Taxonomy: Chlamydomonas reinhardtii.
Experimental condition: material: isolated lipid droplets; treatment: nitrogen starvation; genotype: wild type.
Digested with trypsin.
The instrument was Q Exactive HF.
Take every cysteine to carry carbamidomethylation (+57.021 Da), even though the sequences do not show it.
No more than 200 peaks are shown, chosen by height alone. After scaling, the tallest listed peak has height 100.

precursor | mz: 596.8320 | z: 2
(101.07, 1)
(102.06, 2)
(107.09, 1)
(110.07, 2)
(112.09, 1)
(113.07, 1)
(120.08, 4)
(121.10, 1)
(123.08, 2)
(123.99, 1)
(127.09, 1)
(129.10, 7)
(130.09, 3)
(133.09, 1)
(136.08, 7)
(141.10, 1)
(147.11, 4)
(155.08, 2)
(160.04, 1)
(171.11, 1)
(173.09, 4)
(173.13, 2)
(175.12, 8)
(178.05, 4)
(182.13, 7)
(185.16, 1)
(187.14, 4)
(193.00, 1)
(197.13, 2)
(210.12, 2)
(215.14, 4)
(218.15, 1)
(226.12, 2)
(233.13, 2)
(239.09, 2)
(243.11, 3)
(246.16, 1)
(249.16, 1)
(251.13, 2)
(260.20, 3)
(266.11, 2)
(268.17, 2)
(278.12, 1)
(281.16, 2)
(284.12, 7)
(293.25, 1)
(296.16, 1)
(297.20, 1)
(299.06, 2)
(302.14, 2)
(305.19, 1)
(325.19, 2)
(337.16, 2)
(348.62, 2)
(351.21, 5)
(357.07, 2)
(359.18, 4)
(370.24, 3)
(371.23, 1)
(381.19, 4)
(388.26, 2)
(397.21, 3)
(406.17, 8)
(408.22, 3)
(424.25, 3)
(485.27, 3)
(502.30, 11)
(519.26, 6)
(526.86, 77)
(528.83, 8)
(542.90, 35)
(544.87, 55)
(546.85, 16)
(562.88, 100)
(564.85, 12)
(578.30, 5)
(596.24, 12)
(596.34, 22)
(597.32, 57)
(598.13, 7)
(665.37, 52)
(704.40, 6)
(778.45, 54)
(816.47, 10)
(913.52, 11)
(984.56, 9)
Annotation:
101.07: imm(Q)
102.06: a(1)
129.10: y(1)-H2O
130.09: y(1)-NH3
136.08: imm(Y)
147.11: y(1)
173.09: a(2)
260.20: y(2)
284.12: b(3)-H2O
302.14: b(3)
371.23: y(3)-NH3
388.26: y(3)
397.21: b(4)-H2O
406.17: internal-YNQ
485.27: y(4)-NH3
502.30: y(4)
665.37: y(5)
778.45: y(6)
Candidate peptides: {"EATLLYNQLK": "near certain, 99%"}
Calculated mass: 1191.6499 Da
Mass error: -0.4 ppm
Bonds covered: 7 of 9
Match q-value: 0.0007
Protein: Ysc84 actin-binding domain-containing protein (CHLRE_03g156250v5, A0A2K3DW14)
Organism: Chlamydomonas reinhardtii
Neutral mass: 1191.649 Da